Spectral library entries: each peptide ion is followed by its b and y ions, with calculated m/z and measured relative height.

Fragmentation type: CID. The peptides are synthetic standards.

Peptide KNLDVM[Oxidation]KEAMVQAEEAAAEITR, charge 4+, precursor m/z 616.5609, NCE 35
[1188.585]=2 y11+
[1060.527]=2 y10+
[1037.993]=13 b19++
[989.490]=8 y9+
[974.498]=12 b8+
[973.471]=14 b18++
[937.953]=19 b17++
[902.434]=29 b16++
[873.938]=11 y16++
[866.916]=36 b15++
[860.447]=21 y8+
[845.455]=1 b7+
[809.891]=6 y15++
[802.395]=20 b14++
[763.708]=49 b21+++
[745.369]=75 y14++
[741.033]=10 y20+++
[737.873]=21 b13++
[731.405]=20 y7+
[730.026]=43 b20+++
[717.360]=5 b6+
[709.851]=56 y13++
[703.338]=13 y19+++
[702.355]=25 b12++
[692.331]=24 b19+++
[664.996]=6 y18+++
[660.367]=30 y6+
[649.317]=25 b18+++
[644.331]=13 y12++
[638.325]=17 b11++
[631.973]=11 y17+++
[625.638]=32 b17+++
[601.959]=68 b16+++
[594.796]=73 y11++
[589.330]=49 y5+
[588.791]=27 b10++
[582.961]=7 y16+++
[578.280]=38 b15+++
[570.325]=10 b5+
[535.265]=30 b14+++
[530.767]=11 y10++
[523.271]=10 b9++
[518.293]=27 y4+
[495.249]=6 y9++
[492.251]=7 b13+++
[487.752]=8 b8++
[471.256]=2 b4+
[468.572]=5 b12+++
[430.727]=60 y8++
[425.886]=4 b11+++
[423.231]=1 b7++
[392.863]=2 b10+++
[389.251]=17 y3+
[366.206]=4 y7++
[359.184]=100 b6++
[356.229]=5 b3+
[349.183]=1 b9+++
[330.687]=6 y6++
[295.169]=2 y5++
[276.167]=12 y2+
[243.145]=4 b2+
[175.119]=4 y1+

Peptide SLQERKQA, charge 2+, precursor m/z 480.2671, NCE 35
[759.411]=51 y6+
[742.421]=96 b6+
[631.352]=43 y5+
[614.326]=17 b5+
[502.310]=39 y4+
[458.225]=37 b4+
[436.751]=61 y7++
[435.743]=100 b7++
[380.209]=69 y6++
[371.714]=80 b6++
[346.208]=4 y3+
[329.182]=10 b3+
[251.658]=2 y4++
[218.114]=10 y2+
[201.123]=30 b2+

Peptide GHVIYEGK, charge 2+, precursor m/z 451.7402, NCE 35
[756.367]=4 b7+
[708.393]=100 y6+
[699.346]=45 b6+
[609.324]=71 y5+
[570.303]=6 b5+
[496.240]=19 y4+
[423.229]=6 y7++
[407.240]=11 b4+
[333.177]=3 y3+
[294.156]=44 b3+
[204.134]=30 y2+
[195.088]=62 b2+
[147.113]=1 y1+